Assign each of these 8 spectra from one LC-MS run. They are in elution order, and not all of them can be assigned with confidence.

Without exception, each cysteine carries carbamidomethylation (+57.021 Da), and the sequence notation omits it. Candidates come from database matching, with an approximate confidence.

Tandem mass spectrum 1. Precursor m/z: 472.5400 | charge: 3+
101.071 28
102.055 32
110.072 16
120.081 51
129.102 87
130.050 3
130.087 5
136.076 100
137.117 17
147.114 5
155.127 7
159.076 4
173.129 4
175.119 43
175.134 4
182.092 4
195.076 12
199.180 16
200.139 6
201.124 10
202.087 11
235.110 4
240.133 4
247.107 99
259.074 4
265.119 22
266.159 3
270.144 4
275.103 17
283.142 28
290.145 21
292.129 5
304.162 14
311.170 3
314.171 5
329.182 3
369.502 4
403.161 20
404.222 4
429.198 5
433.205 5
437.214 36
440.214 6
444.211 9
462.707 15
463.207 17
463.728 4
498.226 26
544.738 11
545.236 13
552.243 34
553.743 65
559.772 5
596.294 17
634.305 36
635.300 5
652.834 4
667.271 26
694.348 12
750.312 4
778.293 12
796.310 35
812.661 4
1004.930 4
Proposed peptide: EYQAKEN(deam)DFDR
Confidence in the match: confident
Alternative assignments: none
PTMs: deamidation on N7; Elemental formula: C60H86N16O24; Matched intensity: 55%; Backbone bonds with an ion: 8 of 10; Species: Homo sapiens; Residues the ladder does not order: E1-Q3
Ion assignments: y1 at 175.12; y2 at 290.15; y3 at 437.21; y4 at 552.24; y5 at 667.27; y6 at 796.31; y7²⁺ at 462.71; y8²⁺ at 498.23; y6-H2O at 778.29; y9-NH3²⁺ at 553.74; b2-H2O at 275.10; b3-H2O at 403.16; a1 at 102.06; a2 at 265.12; internal AK at 200.14; internal YQ at 292.13; internal AKE-H2O at 311.17; internal AKE at 329.18; internal AKEN(deam) at 444.21; immonium Q at 101.07; immonium F at 120.08; immonium Y at 136.08; y7²⁺ M+1 at 463.21

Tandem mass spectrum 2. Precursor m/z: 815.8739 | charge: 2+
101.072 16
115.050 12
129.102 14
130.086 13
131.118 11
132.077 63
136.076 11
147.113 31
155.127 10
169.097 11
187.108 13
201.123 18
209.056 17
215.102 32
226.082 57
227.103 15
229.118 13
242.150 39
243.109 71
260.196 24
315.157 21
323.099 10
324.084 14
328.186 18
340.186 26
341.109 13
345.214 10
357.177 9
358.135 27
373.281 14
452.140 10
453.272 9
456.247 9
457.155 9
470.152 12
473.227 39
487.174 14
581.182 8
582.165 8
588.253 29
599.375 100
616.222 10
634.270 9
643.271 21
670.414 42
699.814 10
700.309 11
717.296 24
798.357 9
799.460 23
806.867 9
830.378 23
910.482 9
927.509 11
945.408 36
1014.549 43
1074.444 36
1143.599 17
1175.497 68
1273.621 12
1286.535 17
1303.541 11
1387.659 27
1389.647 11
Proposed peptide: NQDEESQEAPELLK isolated at M+1
Confidence in the match: fairly confident
Alternative assignments: none
PTMs: none; Elemental formula: C67H108N18O29; Matched intensity: 47%; Backbone bonds with an ion: 11 of 13; Species: Homo sapiens; Residues the ladder does not order: N1-Q2, P10-E11
Ion assignments: y1 at 147.11; y2 at 260.20; y3 at 373.28; y5 at 599.38; y6 at 670.41; y7 at 799.46; y8 at 927.51; y9 at 1014.55; y10 at 1143.60; y12 at 1387.66; b2 at 243.11; b3 at 358.14; b4 at 487.17; b5 at 616.22; y1-H2O at 129.10; y1-NH3 at 130.09; y8-NH3 at 910.48; b2-NH3 at 226.08; b3-NH3 at 341.11; b4-NH3 at 470.15; precursor-NH3²⁺ at 806.87; internal AP at 169.10; internal PE at 227.10; internal PEL at 340.19; internal PELL at 453.27; immonium Q at 101.07

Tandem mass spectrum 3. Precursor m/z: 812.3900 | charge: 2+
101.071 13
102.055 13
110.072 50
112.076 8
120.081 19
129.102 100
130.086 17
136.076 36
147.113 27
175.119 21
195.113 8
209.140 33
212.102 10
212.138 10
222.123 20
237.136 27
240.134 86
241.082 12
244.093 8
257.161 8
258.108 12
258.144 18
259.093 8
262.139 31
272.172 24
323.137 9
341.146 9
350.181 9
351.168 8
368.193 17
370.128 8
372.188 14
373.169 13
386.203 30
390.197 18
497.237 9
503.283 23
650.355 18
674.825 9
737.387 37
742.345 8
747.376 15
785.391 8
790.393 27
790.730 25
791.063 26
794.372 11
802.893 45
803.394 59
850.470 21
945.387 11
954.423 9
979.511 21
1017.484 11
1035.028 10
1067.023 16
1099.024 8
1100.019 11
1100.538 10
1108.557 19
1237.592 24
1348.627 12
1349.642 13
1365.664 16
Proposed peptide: EKQEEELSFLQDK isolated at M+1
Confidence in the match: fairly confident
Alternative assignments: none
PTMs: none; Elemental formula: C70H111N17O27; Matched intensity: 63%; Backbone bonds with an ion: 12 of 12; Species: Homo sapiens; Residues the ladder does not order: none
Ion assignments: y1 at 147.11; y2 at 262.14; y3 at 390.20; y4 at 503.28; y5 at 650.36; y6 at 737.39; y7 at 850.47; y8 at 979.51; y9 at 1108.56; y10 at 1237.59; y11 at 1365.66; y12²⁺ at 747.38; b2 at 258.14; b3 at 386.20; y1-H2O at 129.10; y1-NH3 at 130.09; y3-H2O at 372.19; y3-NH3 at 373.17; y11-NH3 at 1348.63; y11-NH3²⁺ at 674.83; b2-H2O at 240.13; b3-H2O at 368.19; b4-H2O at 497.24; a1 at 102.06; precursor-H2O²⁺ at 802.89; precursor-NH3²⁺ at 803.39; internal EE-H2O at 241.08; internal QD at 244.09; internal KQ at 257.16; internal QE at 258.11; internal EE at 259.09; immonium Q at 101.07; immonium F at 120.08; y11-NH3 M+1 at 1349.64

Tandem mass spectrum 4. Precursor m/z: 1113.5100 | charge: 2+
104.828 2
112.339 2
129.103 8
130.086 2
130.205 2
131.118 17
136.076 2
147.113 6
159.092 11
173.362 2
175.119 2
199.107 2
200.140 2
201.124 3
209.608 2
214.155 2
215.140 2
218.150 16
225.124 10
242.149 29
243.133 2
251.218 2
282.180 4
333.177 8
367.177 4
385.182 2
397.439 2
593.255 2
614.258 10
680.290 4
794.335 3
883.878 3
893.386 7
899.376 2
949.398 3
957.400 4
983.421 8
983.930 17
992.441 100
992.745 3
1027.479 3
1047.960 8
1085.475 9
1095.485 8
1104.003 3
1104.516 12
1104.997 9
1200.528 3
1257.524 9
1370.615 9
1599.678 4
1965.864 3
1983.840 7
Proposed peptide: LQPTWNDLGDKYNSMEDAK isolated at M+1
Confidence in the match: fairly confident
Alternative assignments: none
PTMs: none; Elemental formula: C96H145N25O34S; Matched intensity: 81%; Backbone bonds with an ion: 14 of 18; Species: Homo sapiens; Residues the ladder does not order: L1-Q2, P3-T4, N6-D7, M15-E16
Ion assignments: y1 at 147.11; y2 at 218.15; y3 at 333.18; y5 at 593.26; y6 at 680.29; y7 at 794.34; y8 at 957.40; y9 at 1085.48; y10 at 1200.53; y11 at 1257.52; y12 at 1370.62; y14 at 1599.68; y15²⁺ at 893.39; y17 at 1983.84; y17²⁺ at 992.44; b2 at 242.15; y1-H2O at 129.10; y1-NH3 at 130.09; y2-H2O at 200.14; y2-NH3 at 201.12; y17-H2O at 1965.86; y17-H2O²⁺ at 983.42; y17-NH3²⁺ at 983.93; y18-NH3²⁺ at 1047.96; b2-NH3 at 225.12; a2 at 214.16; precursor-H2O²⁺ at 1104.00; precursor-NH3²⁺ at 1104.52; internal PT at 199.11; internal PTWND at 614.26; immonium Y at 136.08; immonium W at 159.09

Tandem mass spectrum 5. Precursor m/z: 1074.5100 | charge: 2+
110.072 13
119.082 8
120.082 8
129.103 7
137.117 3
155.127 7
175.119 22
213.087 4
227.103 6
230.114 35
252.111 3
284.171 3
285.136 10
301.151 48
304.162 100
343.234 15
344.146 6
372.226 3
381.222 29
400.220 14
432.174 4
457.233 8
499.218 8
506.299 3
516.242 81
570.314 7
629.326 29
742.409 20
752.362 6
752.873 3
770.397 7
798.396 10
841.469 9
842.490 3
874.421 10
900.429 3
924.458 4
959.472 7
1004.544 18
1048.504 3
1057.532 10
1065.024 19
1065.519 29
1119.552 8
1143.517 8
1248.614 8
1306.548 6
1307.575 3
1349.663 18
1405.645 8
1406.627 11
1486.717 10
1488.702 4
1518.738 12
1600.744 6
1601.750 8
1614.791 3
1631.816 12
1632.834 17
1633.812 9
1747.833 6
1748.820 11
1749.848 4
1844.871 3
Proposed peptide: TQAVFNHTEDYVLLPDER isolated at M+1
Confidence in the match: fairly confident
Alternative assignments: none
PTMs: none; Elemental formula: C95H143N25O32; Matched intensity: 73%; Backbone bonds with an ion: 14 of 17; Species: Homo sapiens; Residues the ladder does not order: T1-Q2, E9-D10, P15-D16
Ion assignments: y1 at 175.12; y2 at 304.16; y4 at 516.24; y5 at 629.33; y6 at 742.41; y7 at 841.47; y8 at 1004.54; y10 at 1248.61; y11 at 1349.66; y12 at 1486.72; y13 at 1600.74; y14 at 1747.83; y14²⁺ at 874.42; y16²⁺ at 959.47; b2 at 230.11; b3 at 301.15; b4 at 400.22; b7 at 798.40; b10 at 1143.52; b12 at 1405.65; b13 at 1518.74; b14 at 1631.82; y4-NH3 at 499.22; b2-NH3 at 213.09; b14-NH3 at 1614.79; a4 at 372.23; a7 at 770.40; precursor-H2O²⁺ at 1065.02; precursor-NH3²⁺ at 1065.52; internal NH at 252.11; immonium H at 110.07; immonium F at 120.08; y13 M+1 at 1601.75

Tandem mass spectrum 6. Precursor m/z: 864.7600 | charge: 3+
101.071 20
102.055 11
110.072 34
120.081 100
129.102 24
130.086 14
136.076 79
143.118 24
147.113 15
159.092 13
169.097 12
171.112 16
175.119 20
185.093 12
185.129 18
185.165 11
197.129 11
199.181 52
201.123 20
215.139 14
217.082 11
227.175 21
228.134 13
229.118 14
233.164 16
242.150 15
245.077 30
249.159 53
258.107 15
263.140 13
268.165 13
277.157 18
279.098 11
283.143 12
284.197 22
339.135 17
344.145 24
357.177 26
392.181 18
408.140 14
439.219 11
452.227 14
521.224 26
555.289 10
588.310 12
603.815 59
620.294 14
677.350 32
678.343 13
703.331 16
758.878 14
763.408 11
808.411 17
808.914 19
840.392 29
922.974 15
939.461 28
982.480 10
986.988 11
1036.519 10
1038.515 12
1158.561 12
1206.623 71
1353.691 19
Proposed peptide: LYDEVQ(deam)EVVYFPAVVHDNLGER
Confidence in the match: confident
Alternative assignments: none
PTMs: deamidation on Q6; Elemental formula: C118H174N28O38; Matched intensity: 69%; Backbone bonds with an ion: 15 of 21; Species: Homo sapiens; Residues the ladder does not order: L1-Y2, Q6-V8, N18-E21
Ion assignments: y1 at 175.12; y5 at 588.31; y6 at 703.33; y7 at 840.39; y8 at 939.46; y9 at 1038.52; y10²⁺ at 555.29; y11 at 1206.62; y11²⁺ at 603.82; y12 at 1353.69; y12²⁺ at 677.35; y13²⁺ at 758.88; y14²⁺ at 808.41; y17²⁺ at 986.99; y18²⁺ at 1036.52; y20²⁺ at 1158.56; b2 at 277.16; b3 at 392.18; b4 at 521.22; b5 at 620.29; a2 at 249.16; internal AV-CO at 143.12; internal PA at 169.10; internal AV at 171.11; internal EV-CO at 201.12; internal DE-CO at 217.08; internal NL at 228.13; internal EV at 229.12; internal DE at 245.08; internal VY at 263.14; internal PAV at 268.17; internal YD at 279.10; internal DEV at 344.15; internal YDE at 408.14; immonium E at 102.06; immonium H at 110.07; immonium F at 120.08; immonium Y at 136.08; y14²⁺ M+1 at 808.91

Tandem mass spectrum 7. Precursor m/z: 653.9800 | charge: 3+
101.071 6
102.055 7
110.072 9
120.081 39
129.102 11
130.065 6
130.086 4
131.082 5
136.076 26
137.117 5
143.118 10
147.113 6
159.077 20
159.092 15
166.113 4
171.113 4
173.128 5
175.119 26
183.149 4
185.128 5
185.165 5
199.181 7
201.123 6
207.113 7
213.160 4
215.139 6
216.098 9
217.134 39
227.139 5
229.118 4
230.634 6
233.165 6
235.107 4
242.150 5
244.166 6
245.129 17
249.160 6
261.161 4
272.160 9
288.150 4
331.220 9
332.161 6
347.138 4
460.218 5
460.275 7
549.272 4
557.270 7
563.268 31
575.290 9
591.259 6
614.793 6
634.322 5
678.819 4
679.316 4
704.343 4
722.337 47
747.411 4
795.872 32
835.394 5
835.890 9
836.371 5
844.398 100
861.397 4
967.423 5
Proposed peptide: TGIPFSQMIFFDDERR isolated at M+1
Confidence in the match: fairly confident
Alternative assignments: none
PTMs: none; Elemental formula: C88H131N23O26S; Matched intensity: 75%; Backbone bonds with an ion: 11 of 15; Species: Homo sapiens; Residues the ladder does not order: T1-G2, I9-D12
Ion assignments: y1 at 175.12; y2 at 331.22; y2²⁺ at 166.11; y3²⁺ at 230.63; y4 at 575.29; y4²⁺ at 288.15; y8²⁺ at 549.27; y9²⁺ at 614.79; y10²⁺ at 678.82; y11²⁺ at 722.34; y12²⁺ at 795.87; y13²⁺ at 844.40; y13³⁺ at 563.27; b2 at 159.08; b3 at 272.16; y7-NH3 at 967.42; y13-H2O²⁺ at 835.39; y13-NH3²⁺ at 835.89; a2 at 131.08; a3 at 244.17; internal GI-CO at 143.12; internal GI at 171.11; internal FS-CO at 207.11; internal SQ at 216.10; internal PF-CO at 217.13; internal IF-CO at 233.17; internal FS at 235.11; internal PF at 245.13; internal IF at 261.16; internal PFS at 332.16; internal SQM at 347.14; internal PFSQ at 460.22; internal PFSQM at 591.26; internal PFSQMI at 704.34; immonium Q at 101.07; immonium E at 102.06; immonium F at 120.08; y10²⁺ M+1 at 679.32

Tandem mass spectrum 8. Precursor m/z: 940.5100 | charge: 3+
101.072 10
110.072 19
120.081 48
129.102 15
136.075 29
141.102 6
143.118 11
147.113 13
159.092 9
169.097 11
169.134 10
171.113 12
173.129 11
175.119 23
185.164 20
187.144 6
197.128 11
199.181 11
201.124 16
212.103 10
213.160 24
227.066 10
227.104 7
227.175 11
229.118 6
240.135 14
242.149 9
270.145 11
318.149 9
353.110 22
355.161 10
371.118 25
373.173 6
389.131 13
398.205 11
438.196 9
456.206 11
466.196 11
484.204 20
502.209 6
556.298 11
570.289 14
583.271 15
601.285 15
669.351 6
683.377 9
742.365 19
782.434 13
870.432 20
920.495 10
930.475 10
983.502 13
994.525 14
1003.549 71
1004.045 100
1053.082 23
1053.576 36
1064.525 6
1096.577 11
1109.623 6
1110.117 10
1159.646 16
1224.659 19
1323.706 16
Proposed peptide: EDGSIVIVPATQTAIVQLLQGEHMLR isolated at M+1
Confidence in the match: leaning
Alternative assignments: EDGSIVIVPATQ(deam)TAIVQLLQGEHMLR [doubtful]
The 1 Da shift has two readings: isotope or deamidation.
Species: Homo sapiens
Ion assignments, taking the likeliest candidate: y1 at 175.12; y4 at 556.30; y6 at 742.37; y7 at 870.43; y8 at 983.50; y9 at 1096.58; y10 at 1224.66; y11 at 1323.71; y18²⁺ at 1003.55; y19²⁺ at 1053.08; y20²⁺ at 1109.62; b4 at 389.13; b5 at 502.21; b6 at 601.29; y4-NH3²⁺ at 270.15; y18-H2O²⁺ at 994.53; b2-H2O at 227.07; b4-H2O at 371.12; b5-H2O at 484.20; b6-H2O at 583.27; internal DGSI at 373.17; internal PATQ at 398.21; internal PATQTA at 570.29; immonium Q at 101.07; immonium H at 110.07; y18²⁺ M+1 at 1004.05; y19²⁺ M+1 at 1053.58; y20²⁺ M+1 at 1110.12

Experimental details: The analysed material came from Homo sapiens. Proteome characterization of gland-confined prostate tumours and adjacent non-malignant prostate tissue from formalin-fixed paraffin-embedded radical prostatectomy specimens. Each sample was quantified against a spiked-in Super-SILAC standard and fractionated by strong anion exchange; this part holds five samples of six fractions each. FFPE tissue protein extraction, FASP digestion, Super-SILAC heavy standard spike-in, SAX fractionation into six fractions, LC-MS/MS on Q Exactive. Conditions of this sample: material: prostate tissue, formalin-fixed paraffin-embedded; method: Super-SILAC spike-in standard, SAX fractionation, Q Exactive; extract: whole cell protein extract, FASP digest. Digestion of the proteins employed trypsin. Fragmentation: HCD.